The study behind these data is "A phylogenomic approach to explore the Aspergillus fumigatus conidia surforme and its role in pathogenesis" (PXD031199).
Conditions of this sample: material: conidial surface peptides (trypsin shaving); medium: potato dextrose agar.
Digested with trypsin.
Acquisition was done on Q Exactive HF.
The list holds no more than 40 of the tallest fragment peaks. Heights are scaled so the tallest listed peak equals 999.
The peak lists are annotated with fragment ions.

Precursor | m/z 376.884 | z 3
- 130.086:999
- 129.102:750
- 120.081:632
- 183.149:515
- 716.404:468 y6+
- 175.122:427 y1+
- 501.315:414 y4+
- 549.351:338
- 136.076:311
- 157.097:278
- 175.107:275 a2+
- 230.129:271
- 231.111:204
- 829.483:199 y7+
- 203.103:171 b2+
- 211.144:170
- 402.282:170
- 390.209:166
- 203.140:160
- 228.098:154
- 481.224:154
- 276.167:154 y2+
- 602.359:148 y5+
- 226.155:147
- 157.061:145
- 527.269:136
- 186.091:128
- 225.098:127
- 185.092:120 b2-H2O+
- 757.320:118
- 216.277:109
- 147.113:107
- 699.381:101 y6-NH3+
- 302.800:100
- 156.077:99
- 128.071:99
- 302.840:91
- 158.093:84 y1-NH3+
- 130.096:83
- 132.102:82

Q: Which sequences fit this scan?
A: {"TTPLNTPKTR": 0.99}

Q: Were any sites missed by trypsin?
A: 1 skipped, after K8.

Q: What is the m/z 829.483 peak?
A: The peak at m/z 829.483 is y7+: the last 7 residues (LNTPKTR), charge 1+.

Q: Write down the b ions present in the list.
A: b2.

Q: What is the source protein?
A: 60S ribosomal protein L36 (ABL_02139, A0A124BVX6, Aspergillus niger), residues 496 to 505; it is shared, with other genes numbering 9.